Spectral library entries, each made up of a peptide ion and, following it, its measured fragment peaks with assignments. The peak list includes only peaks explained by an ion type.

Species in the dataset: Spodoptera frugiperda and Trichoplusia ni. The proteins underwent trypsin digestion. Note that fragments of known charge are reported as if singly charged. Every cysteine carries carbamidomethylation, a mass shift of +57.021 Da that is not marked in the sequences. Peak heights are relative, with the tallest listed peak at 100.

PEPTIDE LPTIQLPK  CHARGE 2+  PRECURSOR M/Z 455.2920
129.102 55 y_1-H2O
130.086 30 y_1-NH3
147.113 50 y_1
171.113 24 internal PT-CO
181.097 10 internal PT-H2O
183.149 35 a_2
187.144 13 internal TI-CO
197.128 15 internal TI-H2O
199.108 22 internal PT
211.144 19 b_2
215.139 11 internal TI
226.155 14 y_2-H2O
242.150 17 internal IQ
244.166 71 y_2
294.181 12 b_3-H2O
312.192 9 b_3
343.198 30 internal TIQ
357.250 24 y_3
440.251 27 internal PTIQ
468.283 5 y_4-NH3
485.308 15 y_4
525.339 9 a_5
553.335 19 b_5
598.394 31 y_5
699.441 72 y_6
796.493 100 y_7
Reliability: very high, 99%

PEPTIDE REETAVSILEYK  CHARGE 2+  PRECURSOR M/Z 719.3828
129.102 53 y_1-H2O
130.086 37 y_1-NH3
136.076 69 immonium Y
147.113 63 y_1
173.129 2 internal SI-CO
201.123 3 internal SI
215.139 10 internal LE-CO
227.175 2 internal IL
243.134 19 internal LE
286.151 3 b_2
292.165 13 y_2-H2O
293.149 4 y_2-NH3
310.176 98 y_2
314.208 2 internal SIL
415.194 6 b_3
421.208 29 y_3-H2O
439.219 13 y_3
552.303 12 y_4
587.278 11 b_5
658.351 7 a_6
669.317 3 b_6-NH3
686.346 21 b_6
710.377 2 prec-H2O^2+
745.386 4 a_7
752.420 4 y_6
755.366 58 b_7-H2O
773.378 61 b_7
858.466 32 a_8
868.451 23 b_8-H2O
869.437 4 b_8-NH3
886.462 73 b_8
971.550 25 a_9
982.518 3 b_9-NH3
999.546 41 b_9
1100.594 41 a_10
1111.565 8 b_10-NH3
1128.588 100 b_10
1263.656 15 y_11-H2O
1291.654 13 b_11
1437.758 100 prec
Reliability: very high, 99%

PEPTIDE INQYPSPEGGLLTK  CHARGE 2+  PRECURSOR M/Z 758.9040
129.103 6 y_1-H2O
136.076 13 immonium Y
147.113 7 y_1
185.092 8 internal PS
200.139 5 a_2
211.108 9 b_2-NH3
227.103 6 internal PE
228.134 50 b_2
243.109 37 internal NQ
248.161 9 y_2
264.135 24 internal QY-CO
292.130 9 internal QY
339.166 18 b_3-NH3
356.193 70 b_3
361.244 7 y_3
406.174 11 internal NQY
411.187 6 internal PSPE
454.230 10 internal PEGGL
519.258 7 b_4
567.314 8 internal PEGGLL
588.373 17 y_6
814.467 51 y_8
901.504 13 y_9
980.541 9 y_10-H2O
998.552 100 y_10
1161.617 18 y_11
Reliability: very high, 99%

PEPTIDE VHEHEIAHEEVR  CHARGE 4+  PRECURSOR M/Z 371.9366
110.072 100 immonium H
112.087 3 immonium R-NH3
158.093 5 y_1-NH3
175.119 25 y_1
181.109 4 internal AH-CO
209.105 5 internal AH
237.135 7 b_2
274.188 25 y_2
366.179 3 b_3
378.142 5 internal EHE-H2O
396.150 4 internal EHE
403.231 13 y_3
514.260 4 y_4-H2O
532.274 29 y_4
533.211 27 internal HEHE
669.330 39 y_5
740.369 22 y_6
853.455 5 y_7
964.488 3 y_8-H2O
982.496 4 y_8
1119.551 9 y_9
1385.656 15 y_11
Reliability: very high, 99%

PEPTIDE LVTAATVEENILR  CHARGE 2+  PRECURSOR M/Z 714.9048
175.120 54 y_1
185.165 100 a_2
213.160 57 b_2
226.119 14 internal TAA-H2O
244.130 30 internal TAA
288.203 16 y_2
296.197 21 b_3-H2O
314.208 16 b_3
367.234 12 b_4-H2O
515.332 19 y_4
644.377 25 y_5
773.417 60 y_6
872.484 49 y_7
973.530 90 y_8
1026.561 14 y_9-H2O
1044.568 64 y_9
1115.610 31 y_10
1198.650 12 y_11-H2O
1216.656 76 y_11
Reliability: very high, 99%

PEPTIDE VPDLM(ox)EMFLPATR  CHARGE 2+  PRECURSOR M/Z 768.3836
120.081 35 immonium F
169.134 26 a_2
175.119 30 y_1
183.149 17 internal LP-CO
185.092 13 internal PD-CO
197.129 22 b_2
201.124 10 internal DL-CO
211.144 15 internal LP
213.087 77 internal PD
229.119 6 internal DL
259.074 7 internal M(ox)E-H2O
276.167 17 y_2
277.084 9 internal M(ox)E
294.145 6 b_3-H2O
312.156 40 b_3
326.171 47 internal PDL
347.204 6 y_3
397.246 16 a_4
425.238 9 b_4
427.230 20 y_4-NH3
444.257 100 y_4
473.203 26 internal PDLM(ox)
557.341 38 y_5
602.247 11 internal PDLM(ox)E
704.410 60 y_6
835.448 68 y_7
946.478 7 y_8-H2O
964.492 87 y_8
1047.528 64 y_9-CH4SO
1111.523 16 y_9
1160.616 29 y_10-CH4SO
1224.616 6 y_10
1275.639 43 y_11-CH4SO
1339.640 13 y_11
1372.693 20 y_12-CH4SO
1436.694 22 y_12
Reliability: very high, 99%